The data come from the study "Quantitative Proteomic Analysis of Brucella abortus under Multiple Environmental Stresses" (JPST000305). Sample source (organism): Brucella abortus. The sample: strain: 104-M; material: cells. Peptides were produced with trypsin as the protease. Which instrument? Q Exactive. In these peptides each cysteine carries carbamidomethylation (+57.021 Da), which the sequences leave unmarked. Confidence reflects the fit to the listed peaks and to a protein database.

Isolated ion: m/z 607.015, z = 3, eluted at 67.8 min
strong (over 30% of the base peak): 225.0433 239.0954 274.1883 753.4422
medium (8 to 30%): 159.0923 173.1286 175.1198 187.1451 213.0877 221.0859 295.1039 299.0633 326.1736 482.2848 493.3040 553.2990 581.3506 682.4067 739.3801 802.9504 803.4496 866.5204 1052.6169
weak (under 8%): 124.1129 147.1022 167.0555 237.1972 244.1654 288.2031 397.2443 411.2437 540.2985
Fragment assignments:
ion	m/z
y1 +R	175.12
y2 +V	274.19
y3 +H	411.24
y4 +A	482.28
y5 +V	581.35
y6 +T	682.41
y7 +A	753.44
y8 +L	866.52
y9 +W	1052.62
y15²⁺	802.95
a2	187.15
int(PPSTAV)	553.30
immonium W	159.09
y15²⁺ iso1	803.45
Peptide: TLPPSTAVWLATVAHVR
Confidence in the match: confident
PTMs: none | Molecular formula: C84H135N23O22 | Monoisotopic mass: 1818.0152 Da | Bonds covered: 10 of 16 | Taxon: Brucella abortus | Precursor neutral mass: 1818.023 Da